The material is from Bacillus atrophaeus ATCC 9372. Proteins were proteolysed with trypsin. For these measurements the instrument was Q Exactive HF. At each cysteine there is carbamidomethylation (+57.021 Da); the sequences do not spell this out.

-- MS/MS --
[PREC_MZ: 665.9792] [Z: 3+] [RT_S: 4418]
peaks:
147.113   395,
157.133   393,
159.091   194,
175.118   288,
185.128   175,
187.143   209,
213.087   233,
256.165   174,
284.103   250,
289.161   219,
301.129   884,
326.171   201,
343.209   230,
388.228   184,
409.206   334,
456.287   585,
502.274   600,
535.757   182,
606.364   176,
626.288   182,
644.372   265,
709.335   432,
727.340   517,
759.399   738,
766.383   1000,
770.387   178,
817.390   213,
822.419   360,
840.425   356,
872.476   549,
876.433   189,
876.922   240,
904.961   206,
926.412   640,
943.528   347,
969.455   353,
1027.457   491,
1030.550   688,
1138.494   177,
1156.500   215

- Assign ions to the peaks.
  175.118: y(1); 289.161: y(2); 388.228: y(3); 502.274: y(4); 766.383: y(6); 926.412: y(7); 1027.457: y(8); 1156.500: y(9); 301.129: b(2); 626.288: b(5); 727.340: b(6); 840.425: b(7); 969.455: b(8); 535.757: b(9)^2+; 1138.494: y(9)-H2O; 709.335: b(6)-H2O; 822.419: b(7)-H2O; 213.087: internal-PD; 326.171: internal-PDL

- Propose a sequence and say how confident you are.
  YHPDLTIETCTYNVNR [99%]

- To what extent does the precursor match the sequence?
  Compared with the calculated m/z (665.9792), the error amounts to +0.1 ppm.

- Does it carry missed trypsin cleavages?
  Count: 0.

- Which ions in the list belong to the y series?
  y1, y2, y3, y4, y6, y7, y8 and y9.

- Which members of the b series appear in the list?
  b2, b5, b6, b7, b8 and b9.